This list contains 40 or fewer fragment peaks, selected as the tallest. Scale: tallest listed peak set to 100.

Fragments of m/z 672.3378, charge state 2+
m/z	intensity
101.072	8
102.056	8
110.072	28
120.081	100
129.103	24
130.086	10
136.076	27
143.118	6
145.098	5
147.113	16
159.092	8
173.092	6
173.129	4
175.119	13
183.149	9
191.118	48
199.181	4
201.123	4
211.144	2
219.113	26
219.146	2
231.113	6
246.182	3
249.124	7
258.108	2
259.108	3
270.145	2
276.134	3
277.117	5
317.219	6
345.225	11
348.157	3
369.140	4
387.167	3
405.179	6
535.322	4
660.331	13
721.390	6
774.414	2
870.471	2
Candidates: {"AFEFQADAFAVK": "99%"}
Mods: none
Monoisotopic mass: 1342.6558 Da
Error: +3.9 ppm
Matched intensity: 65%
Bond coverage: 7 of 11
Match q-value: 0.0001
Neutral mass: 1342.661 Da
Fragment assignments:
101.072	8	immonium Q
102.056	8	immonium E
110.072	28	?
120.081	100	immonium F
129.103	24	y1-H2O
130.086	10	y1-NH3
136.076	27	?
143.118	6	?
145.098	5	?
147.113	16	y1
159.092	8	?
173.092	6	?
173.129	4	?
175.119	13	?
183.149	9	?
191.118	48	a2
199.181	4	?
201.123	4	?
211.144	2	?
219.113	26	b2
219.146	2	?
231.113	6	?
246.182	3	y2
249.124	7	int. FE-CO
258.108	2	int. ADA
259.108	3	int. FE-H2O
270.145	2	?
276.134	3	int. FQ
277.117	5	int. FE
317.219	6	y3
345.225	11	?
348.157	3	b3
369.140	4	?
387.167	3	int. EFQ-H2O
405.179	6	int. EFQ
535.322	4	y5
660.331	13	?
721.390	6	y7
774.414	2	?
870.471	2	?

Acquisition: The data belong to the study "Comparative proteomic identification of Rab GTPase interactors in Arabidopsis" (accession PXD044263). The sample analysed here came from Arabidopsis thaliana. Conditions of this sample: strain: Col-0; material: roots; treatment: naphthyl acetic acid; dose: 5 µM; time: 3 days after treatment (17 days growth); medium: 0.3x Murashige and Skoog, 1% sucrose, liquid; extract: anti-GFP co-immunoprecipitation of crosslinked microsomes. Protease used: trypsin. Acquisition instrument: Q Exactive.